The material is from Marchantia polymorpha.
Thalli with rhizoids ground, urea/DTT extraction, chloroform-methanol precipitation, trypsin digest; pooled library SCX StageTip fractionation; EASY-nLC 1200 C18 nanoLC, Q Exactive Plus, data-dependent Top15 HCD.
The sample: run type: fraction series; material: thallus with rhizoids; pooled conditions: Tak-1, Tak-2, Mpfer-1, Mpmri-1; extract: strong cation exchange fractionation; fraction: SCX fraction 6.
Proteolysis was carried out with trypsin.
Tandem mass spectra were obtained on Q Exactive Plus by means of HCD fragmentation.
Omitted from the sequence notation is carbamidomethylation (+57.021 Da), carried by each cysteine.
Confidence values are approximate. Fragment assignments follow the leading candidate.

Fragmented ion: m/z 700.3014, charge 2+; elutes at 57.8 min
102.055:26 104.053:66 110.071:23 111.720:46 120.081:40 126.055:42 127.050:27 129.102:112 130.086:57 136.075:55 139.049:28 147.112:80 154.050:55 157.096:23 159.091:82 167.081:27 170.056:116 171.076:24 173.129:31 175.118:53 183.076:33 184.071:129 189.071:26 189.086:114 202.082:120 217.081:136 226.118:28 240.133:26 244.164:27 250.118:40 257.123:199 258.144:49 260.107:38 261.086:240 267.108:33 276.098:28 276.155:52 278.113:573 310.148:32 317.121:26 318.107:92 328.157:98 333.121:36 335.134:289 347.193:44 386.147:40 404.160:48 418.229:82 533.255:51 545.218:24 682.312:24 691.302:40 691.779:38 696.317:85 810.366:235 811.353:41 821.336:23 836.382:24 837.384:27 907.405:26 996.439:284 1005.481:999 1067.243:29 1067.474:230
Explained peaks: {"y1": 147.112, "y2": 276.155, "y3": 347.193, "y4": 418.229, "y5": 533.255, "y6": 696.317, "y7": 810.366, "y8": 996.439, "y9": 1067.474, "b3": 202.082, "b4": 333.121, "b5": 404.160, "y1-H2O": 129.102, "y1-NH3": 130.086, "y2-H2O": 258.144, "b2-H2O": 127.050, "b3-H2O": 184.071, "b5-H2O": 386.147, "p-NH3(2+)": 691.779, "internal GMA": 260.107, "internal SGM": 276.098, "Imm-E": 102.055, "Imm-M": 104.053, "Imm-Y": 136.075, "Imm-W": 159.091}
Potential peptides:
1) GSGMAWNYDAAEK (prob. 99%)
Modified residues: none | Error: +0.6 ppm | Bonds covered: 10 of 12 | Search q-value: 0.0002 | Protein: Glucan endo-1,3-beta-D-glucosidase (AXG93_1772s1050, A0A176WIF0) | Taxon: Marchantia polymorpha | Neutral mass: 1398.588 Da